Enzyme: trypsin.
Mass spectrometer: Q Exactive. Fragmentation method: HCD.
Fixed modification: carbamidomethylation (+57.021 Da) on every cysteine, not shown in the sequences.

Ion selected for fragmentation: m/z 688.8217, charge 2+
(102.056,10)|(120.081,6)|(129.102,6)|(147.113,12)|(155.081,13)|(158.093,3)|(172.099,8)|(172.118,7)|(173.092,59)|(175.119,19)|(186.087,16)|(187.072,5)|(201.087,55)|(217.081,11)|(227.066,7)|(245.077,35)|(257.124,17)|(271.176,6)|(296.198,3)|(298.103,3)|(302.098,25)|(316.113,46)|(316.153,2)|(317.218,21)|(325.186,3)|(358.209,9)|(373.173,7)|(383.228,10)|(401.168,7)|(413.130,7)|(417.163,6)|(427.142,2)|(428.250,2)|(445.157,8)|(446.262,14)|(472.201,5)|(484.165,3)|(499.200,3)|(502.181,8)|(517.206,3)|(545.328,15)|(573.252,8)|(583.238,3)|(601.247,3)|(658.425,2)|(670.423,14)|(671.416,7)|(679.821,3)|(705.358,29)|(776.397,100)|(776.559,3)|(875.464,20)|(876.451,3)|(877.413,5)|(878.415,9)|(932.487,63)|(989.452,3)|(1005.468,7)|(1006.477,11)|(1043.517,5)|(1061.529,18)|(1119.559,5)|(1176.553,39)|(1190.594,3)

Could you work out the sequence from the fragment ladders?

The uncharged mass of the precursor at m/z 688.8217 (2+) is 1375.629 Da.

y ions, from the C-terminus, starting at water plus a proton (19.018):
y1 147.113: +128.095 = K
y3 317.218: +170.105 = possibly A + V, or G + L/I
y4 446.262: +129.044 = E
y5 545.328: +99.066 = V
y6 705.358: +160.030 = C(+57.02)
y7 776.397: +71.039 = A
y8 875.464: +99.067 = V
y9 932.487: +57.023 = G
y10 1061.529: +129.042 = E
y11 1176.553: +115.024 = D
Step from the final y ion to the whole peptide (MH+): 200.08 = possibly A + E

Stepping through the b ions from the N-terminus, beginning from a proton (1.007):
b2 201.087: +200.080 = possibly A + E
b3 316.113: +115.026 = D
b4 445.157: +129.044 = E
b5 502.181: +57.024 = G
b6 601.247: +99.066 = V

These steps get as far as <gap 200.080>DEGVACVE<gap 170.105>K, leaving the gaps open.

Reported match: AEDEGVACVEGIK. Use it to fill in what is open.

- AE: calculated 200.080, observed 200.080
- GI: calculated 170.106, observed 170.105
Whole peptide: calculated 1375.629 Da, measured 1375.629.

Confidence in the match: 99%
Peak annotations: 776.397: y7 | 932.487: y9 | 173.092: a2 | 201.087: b2 | 316.113: b3 | 1176.553: y11 | 245.077: internal-ED | 705.358: y6 | 302.098: internal-DEG | 317.218: y3 | 875.464: y8 | 1061.529: y10 | 545.328: y5 | 446.262: y4 | 147.113: y1 | 217.081: internal-ED-CO | 102.056: imm. E | 445.157: b4 | 502.181: b5 | 573.252: a6 | 401.168: internal-DEGV | 227.066: internal-ED-H2O | 417.163: a4 | 129.102: y1-H2O | 187.072: internal-EG | 1043.517: y10-H2O | 298.103: b3-H2O | 601.247: b6 | 679.821: parent-H2O++ | 583.238: b6-H2O | 484.165: b5-H2O | 427.142: b4-H2O | 428.250: y4-H2O